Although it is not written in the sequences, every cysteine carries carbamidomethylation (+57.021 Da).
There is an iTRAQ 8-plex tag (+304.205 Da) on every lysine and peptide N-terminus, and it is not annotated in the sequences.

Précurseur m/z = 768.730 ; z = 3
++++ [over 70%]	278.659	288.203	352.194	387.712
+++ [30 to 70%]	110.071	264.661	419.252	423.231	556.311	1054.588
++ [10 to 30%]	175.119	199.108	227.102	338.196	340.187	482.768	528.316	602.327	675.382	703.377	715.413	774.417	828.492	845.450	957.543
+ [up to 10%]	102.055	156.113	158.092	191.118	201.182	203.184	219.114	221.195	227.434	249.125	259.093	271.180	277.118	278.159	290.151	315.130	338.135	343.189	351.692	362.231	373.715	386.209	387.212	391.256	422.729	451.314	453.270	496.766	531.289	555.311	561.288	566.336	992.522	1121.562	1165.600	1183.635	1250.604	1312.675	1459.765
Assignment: GGHFAAFEEPELLAQDIR, near certain, 99%
PTMs: only the fixed ones
Elemental formula: C97[13C]7H158N27[15N]O31
Calculated mass: 2303.1853 Da
Bond coverage: 16 of 17
Neutral mass: 2303.168 Da
Assignments: {"102.06": "imm(E)", "110.07": "imm(H)", "158.09": "y1-NH3", "175.12": "y1", "191.12": "int(FA-CO)", "199.11": "int(EP-CO)", "219.11": "int(FA)", "227.10": "int(EP)", "249.13": "int(FE-CO)", "259.09": "int(EE)", "271.18": "y2-NH3", "277.12": "int(FE)", "278.66": "b3 2+", "288.20": "y2", "290.15": "int(FAA)", "315.13": "int(AQD)", "340.19": "int(PEL)", "343.19": "b4-H2O 2+", "352.19": "b4 2+", "362.23": "b1", "386.21": "y3-NH3", "387.71": "b5 2+", "391.26": "a2", "419.25": "b2", "423.23": "b6 2+", "453.27": "int(PELL)", "496.77": "b7 2+", "528.32": "a3", "531.29": "y4", "556.31": "b3", "561.29": "b8 2+", "602.33": "y5", "675.38": "a4", "703.38": "b4", "715.41": "y6", "774.42": "b5", "828.49": "y7", "845.45": "b6", "957.54": "y8", "992.52": "b7", "1054.59": "y9", "1121.56": "b8", "1165.60": "y10-H2O", "1183.64": "y10", "1250.60": "b9", "1312.68": "y11", "1459.77": "y12"}

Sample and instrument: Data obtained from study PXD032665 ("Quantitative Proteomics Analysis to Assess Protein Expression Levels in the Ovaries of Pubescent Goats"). Taxon: Capra hircus. Sample details: strain: Anhui white goat; material: ovary; itraq mix: prepubertal and pubertal ovaries. Digestion of the proteins employed trypsin. Data acquired on Q Exactive HF.